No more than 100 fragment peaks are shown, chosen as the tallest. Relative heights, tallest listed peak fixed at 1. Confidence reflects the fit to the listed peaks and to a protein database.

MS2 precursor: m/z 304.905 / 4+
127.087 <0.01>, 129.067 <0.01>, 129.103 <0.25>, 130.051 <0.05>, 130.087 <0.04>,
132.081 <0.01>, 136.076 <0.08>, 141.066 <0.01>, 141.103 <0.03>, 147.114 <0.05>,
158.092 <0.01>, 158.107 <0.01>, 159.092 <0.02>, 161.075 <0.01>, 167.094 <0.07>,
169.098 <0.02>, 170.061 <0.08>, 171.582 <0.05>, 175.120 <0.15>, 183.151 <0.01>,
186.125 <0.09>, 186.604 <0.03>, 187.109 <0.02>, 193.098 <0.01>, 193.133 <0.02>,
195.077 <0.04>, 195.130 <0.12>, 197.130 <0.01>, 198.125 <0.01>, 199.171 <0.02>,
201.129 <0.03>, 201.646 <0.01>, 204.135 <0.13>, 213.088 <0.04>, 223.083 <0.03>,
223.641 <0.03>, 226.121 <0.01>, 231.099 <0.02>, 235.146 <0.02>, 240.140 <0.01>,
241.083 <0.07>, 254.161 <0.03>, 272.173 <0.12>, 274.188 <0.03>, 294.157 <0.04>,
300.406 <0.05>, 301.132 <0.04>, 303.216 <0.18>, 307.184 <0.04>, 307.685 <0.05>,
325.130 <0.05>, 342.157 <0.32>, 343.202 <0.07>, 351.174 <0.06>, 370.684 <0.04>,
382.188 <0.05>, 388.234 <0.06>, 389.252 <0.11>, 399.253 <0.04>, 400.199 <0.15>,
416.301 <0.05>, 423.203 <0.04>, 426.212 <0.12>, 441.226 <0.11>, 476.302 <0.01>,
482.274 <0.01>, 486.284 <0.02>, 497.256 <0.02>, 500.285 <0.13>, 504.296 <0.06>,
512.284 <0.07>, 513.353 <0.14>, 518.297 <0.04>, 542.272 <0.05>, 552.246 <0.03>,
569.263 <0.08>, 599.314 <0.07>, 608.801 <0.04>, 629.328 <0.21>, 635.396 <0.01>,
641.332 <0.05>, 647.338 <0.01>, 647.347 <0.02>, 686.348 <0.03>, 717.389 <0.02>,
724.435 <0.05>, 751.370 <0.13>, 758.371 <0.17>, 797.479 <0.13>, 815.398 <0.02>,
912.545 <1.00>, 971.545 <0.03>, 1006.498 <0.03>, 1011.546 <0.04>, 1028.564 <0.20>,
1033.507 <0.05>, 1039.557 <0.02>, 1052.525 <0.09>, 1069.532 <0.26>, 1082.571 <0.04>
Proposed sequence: [Carbamidomethyl]-FHVEEEGKGK
Conf.: medium
Close rivals: FH[Carbamidomethyl]VEEEGKGK (very low)
Same sequence; the site is what is uncertain.
Assigned peaks, taking the likeliest candidate: y1-H2O+ (129.10), y1-NH3+ (130.09), y1+ (147.11), y3-NH3++ (158.11), b2++ (171.58), y2-H2O+ (186.13), y2-NH3+ (187.11), y4++ (195.13), y2+ (204.14), precursor-H2O++++ (300.41), b2+ (342.16), y4+ (389.25), b3+ (441.23), y5-H2O+ (500.29), y5+ (518.30), precursor++ (608.80), y6-H2O+ (629.33), y6+ (647.34), y7-H2O+ (758.37)

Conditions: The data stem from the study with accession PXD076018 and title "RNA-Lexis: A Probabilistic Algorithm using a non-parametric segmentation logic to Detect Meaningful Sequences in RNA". Sample organism: Homo sapiens. Enzyme: trypsin. MS instrument: Orbitrap Exploris 480. Fragment peaks have been charge-reduced to 1+ wherever their charge could be determined.